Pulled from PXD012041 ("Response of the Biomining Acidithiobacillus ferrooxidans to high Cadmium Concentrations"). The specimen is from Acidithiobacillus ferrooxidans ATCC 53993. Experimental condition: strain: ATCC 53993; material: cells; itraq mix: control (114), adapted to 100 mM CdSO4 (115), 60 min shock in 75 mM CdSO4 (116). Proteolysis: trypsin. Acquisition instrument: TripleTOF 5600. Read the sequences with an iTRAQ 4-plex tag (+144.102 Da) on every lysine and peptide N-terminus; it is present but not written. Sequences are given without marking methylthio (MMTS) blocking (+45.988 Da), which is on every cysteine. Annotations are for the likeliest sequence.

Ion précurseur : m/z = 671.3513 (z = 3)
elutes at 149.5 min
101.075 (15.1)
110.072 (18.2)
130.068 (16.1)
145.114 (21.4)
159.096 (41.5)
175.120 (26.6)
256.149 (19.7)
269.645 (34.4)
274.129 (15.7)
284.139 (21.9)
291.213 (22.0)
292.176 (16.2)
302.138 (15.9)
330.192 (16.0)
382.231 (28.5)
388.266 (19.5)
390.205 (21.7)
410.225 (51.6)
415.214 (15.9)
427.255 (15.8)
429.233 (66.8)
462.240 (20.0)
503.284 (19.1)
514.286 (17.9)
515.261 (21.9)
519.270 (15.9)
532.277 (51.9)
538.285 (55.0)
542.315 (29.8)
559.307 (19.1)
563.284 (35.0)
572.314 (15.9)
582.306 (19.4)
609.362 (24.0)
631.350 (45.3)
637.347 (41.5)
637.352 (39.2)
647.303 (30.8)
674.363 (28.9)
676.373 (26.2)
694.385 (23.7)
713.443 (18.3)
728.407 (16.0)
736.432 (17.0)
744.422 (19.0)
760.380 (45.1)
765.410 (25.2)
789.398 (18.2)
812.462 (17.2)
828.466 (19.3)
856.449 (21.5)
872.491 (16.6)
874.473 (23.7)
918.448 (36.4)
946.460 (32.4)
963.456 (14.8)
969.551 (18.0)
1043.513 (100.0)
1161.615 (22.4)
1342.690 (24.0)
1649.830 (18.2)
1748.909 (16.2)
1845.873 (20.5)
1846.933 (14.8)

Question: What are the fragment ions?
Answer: 175.120 (y1), 532.277 (y5), 647.303 (y6), 760.380 (y7), 946.460 (y8), 1043.513 (y9), 1342.690 (y11), 292.176 (b1), 429.233 (b2), 542.315 (b3), 856.449 (b5), 515.261 (y5-NH3), 674.363 (b9-H2O 2+), 1748.909 (b13-H2O), 110.072 (H immonium)

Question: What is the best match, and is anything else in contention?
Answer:
1. FHIQWLPWLDQGTAR 0.99

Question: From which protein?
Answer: Cell division protein ZapD (zapD, A0A2W1K7H8), residues 221 to 235.

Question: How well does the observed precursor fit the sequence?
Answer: We calculate m/z 671.3589, so the error is -11.4 ppm.

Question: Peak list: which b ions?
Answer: b1, b2, b3 and b5.

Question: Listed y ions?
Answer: y1, y5, y6, y7, y8, y9 and y11.